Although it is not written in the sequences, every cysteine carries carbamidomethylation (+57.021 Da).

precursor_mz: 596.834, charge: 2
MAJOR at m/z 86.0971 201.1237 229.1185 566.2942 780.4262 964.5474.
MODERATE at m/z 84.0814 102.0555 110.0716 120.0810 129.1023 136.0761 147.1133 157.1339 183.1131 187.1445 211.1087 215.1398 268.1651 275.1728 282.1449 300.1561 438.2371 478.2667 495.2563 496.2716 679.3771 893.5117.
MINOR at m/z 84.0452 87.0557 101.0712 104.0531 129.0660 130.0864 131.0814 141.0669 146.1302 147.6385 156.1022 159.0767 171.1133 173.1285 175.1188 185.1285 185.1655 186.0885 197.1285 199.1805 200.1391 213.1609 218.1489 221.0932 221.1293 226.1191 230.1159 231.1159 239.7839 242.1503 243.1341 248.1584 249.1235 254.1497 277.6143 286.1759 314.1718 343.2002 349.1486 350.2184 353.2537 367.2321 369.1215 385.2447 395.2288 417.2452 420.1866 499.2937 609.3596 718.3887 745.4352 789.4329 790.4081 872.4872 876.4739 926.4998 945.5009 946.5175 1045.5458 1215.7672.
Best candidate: EVALTLAGYGAK
Match confidence: 99%
Modified residues: none
Monoisotopic mass: 1191.6499 Da
Bond coverage: 10 of 11
Neutral mass: 1191.653 Da
Fragment annotation: 147.11 -> y1, 218.15 -> y2, 275.17 -> y3, 438.24 -> y4, 495.26 -> y5, 566.29 -> y6, 679.38 -> y7, 780.43 -> y8, 893.51 -> y9, 964.55 -> y10, 229.12 -> b2, 300.16 -> b3, 129.10 -> y1-H2O, 130.09 -> y1-NH3, 200.14 -> y2-H2O, 211.11 -> b2-H2O, 282.14 -> b3-H2O, 395.23 -> b4-H2O, 609.36 -> b6-H2O, 102.06 -> a1, 201.12 -> a2, 101.07 -> internal-AG-CO, 129.07 -> internal-AG, 157.13 -> internal-AL-CO, 171.11 -> internal-VA, 185.13 -> internal-AL, 187.14 -> internal-LT-CO, 197.13 -> internal-LT-H2O, 215.14 -> internal-LT, 221.09 -> internal-GY, 242.15 -> internal-LAG, 268.17 -> internal-ALT-H2O, 286.18 -> internal-ALT, 343.20 -> internal-TLAG, 349.15 -> internal-AGYG, 385.24 -> internal-VALT, 84.05 -> imm. E-H2O, 84.08 -> imm. K-NH3, 86.10 -> imm. L/I, 136.08 -> imm. Y

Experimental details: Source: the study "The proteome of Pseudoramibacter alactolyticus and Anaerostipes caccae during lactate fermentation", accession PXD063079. Species listed for the study: Anaerostipes caccae and Pseudoramibacter alactolyticus. Proteomics of the chain-elongating bacteria Pseudoramibacter alactolyticus and Anaerostipes caccae grown on lactate with added acetate. For P. alactolyticus, the effect of leaving out acetate on the soluble proteome was also tested by comparing cultures grown on lactate with and without acetate. Experimental condition: material: cells; time: mid-exponential phase. The protease used was trypsin. Mass spectrometer Q Exactive, fragmentation HCD.